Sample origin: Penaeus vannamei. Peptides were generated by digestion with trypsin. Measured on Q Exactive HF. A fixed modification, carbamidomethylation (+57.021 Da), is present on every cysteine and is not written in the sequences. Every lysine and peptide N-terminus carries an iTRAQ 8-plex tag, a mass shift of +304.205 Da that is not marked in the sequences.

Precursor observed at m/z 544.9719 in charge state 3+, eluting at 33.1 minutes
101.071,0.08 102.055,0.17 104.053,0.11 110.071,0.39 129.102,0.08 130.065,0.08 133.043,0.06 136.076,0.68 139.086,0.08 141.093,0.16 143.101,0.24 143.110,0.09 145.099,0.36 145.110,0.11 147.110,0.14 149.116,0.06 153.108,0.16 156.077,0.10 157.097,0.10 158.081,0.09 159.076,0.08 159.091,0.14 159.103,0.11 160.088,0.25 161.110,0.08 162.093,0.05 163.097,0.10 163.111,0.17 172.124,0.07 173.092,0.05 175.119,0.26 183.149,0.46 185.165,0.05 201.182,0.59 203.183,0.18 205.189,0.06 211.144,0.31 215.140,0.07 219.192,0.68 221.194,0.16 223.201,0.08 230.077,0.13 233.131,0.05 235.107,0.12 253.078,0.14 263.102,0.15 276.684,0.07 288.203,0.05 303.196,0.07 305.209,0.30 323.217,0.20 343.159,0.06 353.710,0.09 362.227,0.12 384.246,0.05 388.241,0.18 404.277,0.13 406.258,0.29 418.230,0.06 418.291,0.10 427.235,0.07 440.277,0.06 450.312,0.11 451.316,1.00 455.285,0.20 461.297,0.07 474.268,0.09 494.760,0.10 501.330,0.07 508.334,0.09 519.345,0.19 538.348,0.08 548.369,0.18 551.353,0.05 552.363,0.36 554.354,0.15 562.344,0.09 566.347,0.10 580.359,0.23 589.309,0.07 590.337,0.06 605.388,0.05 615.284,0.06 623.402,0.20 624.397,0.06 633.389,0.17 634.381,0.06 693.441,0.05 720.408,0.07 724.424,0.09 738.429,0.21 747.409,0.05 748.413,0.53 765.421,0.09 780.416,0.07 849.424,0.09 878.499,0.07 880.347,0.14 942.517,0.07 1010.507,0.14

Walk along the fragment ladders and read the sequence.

A precursor at m/z 544.9719 with charge 3+ means a neutral mass of 1631.894 Da.

y series (read from the C-terminus; start 19.018, water plus a proton):
y1 451.316: +432.298 = K(+304.21)
y2 552.363: +101.047 = T
y3 623.402: +71.039 = A
y4 738.429: +115.027 = D
Taking the last y ion from MH+ leaves 894.47 = residues not identified by this step

b ions, from the N-terminus, starting at a proton (1.007):
b1 406.258: +405.251 = T with the terminal +304.21
b2 519.345: +113.087 = L/I
b3 633.389: +114.044 = N
b4 748.413: +115.024 = D
b6 1010.507: +262.094 = possibly D + F, or M + M (order not shown)
Whole peptide (MH+, less water) minus the last b ion: 604.38 = residues not identified by this step

Joining the ladders at b 748.413 and y 738.429: 147.07 = F

The match is the peptide TLNDFDATK. Its calculated mass is 1631.898 Da. These steps cannot tell L from I.

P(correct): 0.99
Peak annotations:
451.316 → y1
552.363 → y2
276.684 → y2(2+)
623.402 → y3
738.429 → y4
406.258 → b1
519.345 → b2
633.389 → b3
748.413 → b4
1010.507 → b6
303.196 → y3-18(2+)
720.408 → y4-18
501.330 → b2-18
605.388 → a3
343.159 → int. LND
305.209 → intact tag